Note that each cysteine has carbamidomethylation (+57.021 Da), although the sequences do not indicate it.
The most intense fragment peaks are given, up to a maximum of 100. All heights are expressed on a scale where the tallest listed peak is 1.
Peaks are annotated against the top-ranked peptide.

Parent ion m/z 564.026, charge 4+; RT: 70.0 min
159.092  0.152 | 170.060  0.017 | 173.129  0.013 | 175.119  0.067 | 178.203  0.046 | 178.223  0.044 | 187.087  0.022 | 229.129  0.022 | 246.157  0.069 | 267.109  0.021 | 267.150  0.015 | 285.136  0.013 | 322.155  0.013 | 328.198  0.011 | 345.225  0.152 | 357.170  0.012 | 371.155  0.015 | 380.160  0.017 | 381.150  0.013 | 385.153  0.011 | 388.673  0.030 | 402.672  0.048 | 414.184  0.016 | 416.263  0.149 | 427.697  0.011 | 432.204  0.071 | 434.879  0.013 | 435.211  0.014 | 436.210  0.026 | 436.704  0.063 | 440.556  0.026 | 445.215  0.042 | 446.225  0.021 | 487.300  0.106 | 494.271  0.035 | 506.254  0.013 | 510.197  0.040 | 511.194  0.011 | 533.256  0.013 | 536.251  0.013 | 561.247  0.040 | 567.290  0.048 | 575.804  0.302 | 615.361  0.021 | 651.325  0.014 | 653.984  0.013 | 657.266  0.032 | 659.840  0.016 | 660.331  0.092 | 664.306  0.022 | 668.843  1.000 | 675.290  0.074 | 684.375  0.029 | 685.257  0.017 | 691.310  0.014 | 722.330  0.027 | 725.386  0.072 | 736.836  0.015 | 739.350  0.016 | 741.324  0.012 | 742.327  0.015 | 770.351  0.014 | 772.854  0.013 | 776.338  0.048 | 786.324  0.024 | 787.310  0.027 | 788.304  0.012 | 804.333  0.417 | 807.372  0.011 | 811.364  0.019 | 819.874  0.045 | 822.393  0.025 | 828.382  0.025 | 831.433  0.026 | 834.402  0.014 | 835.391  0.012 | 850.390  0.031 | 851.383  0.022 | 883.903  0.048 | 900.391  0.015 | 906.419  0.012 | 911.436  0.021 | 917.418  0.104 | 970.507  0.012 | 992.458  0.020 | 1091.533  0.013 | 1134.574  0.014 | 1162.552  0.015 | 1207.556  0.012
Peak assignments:
ion	m/z
y1+ +R	175.119
y2+ +A	246.157
y3+ +V	345.225
y4+ +A	416.263
y5+ +A	487.300
y6+ +Q	615.361
y8+ +SE	831.433
y9++ +R	494.271
y10++ +Y	575.804
y11++ +W	668.843
y12++ +I	725.386
b3+ +FFH	432.204
b4+ +E	561.247
b5+ +N	675.290
b6+ +E	804.333
b6++	402.672
b7+ +I	917.418
b12++	819.874
b13++ +Q	883.903
y2-NH3+	229.129
y3-NH3+	328.198
y9-NH3+	970.507
y10-NH3++	567.290
y11-H2O++	659.840
y11-NH3++	660.331
b6-H2O+	786.324
b6-NH3+	787.310
b7-NH3+	900.391
b12-NH3++	811.364
a2+	267.150
a6+	776.338
int. HE	267.109
int. FH	285.136
int. HEN	381.150
int. WYR	506.254
int. HENE	510.197
int. YRSE	536.251
W immonium	159.092
Peptide call: FFHENEIWYRSEQAAVAR
How sure: 99%
Mods: none
Chemical formula: C103H145N29O29
Matched intensity: 78%
Bonds covered: 14 of 17
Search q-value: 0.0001
Neutral mass: 2252.075 Da
Order taken from the database: F1-H3, S11-E12

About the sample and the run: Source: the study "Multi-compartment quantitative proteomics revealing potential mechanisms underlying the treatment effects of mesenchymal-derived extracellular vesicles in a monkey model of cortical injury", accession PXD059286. Taxon: Macaca mulatta. Sample details: material: depleted plasma; health: cortical injury of primary motor cortex; time: 14 days after injury (before second infusion). Enzyme: trypsin. Precursors were fragmented using HCD; instrument: Orbitrap Fusion Lumos.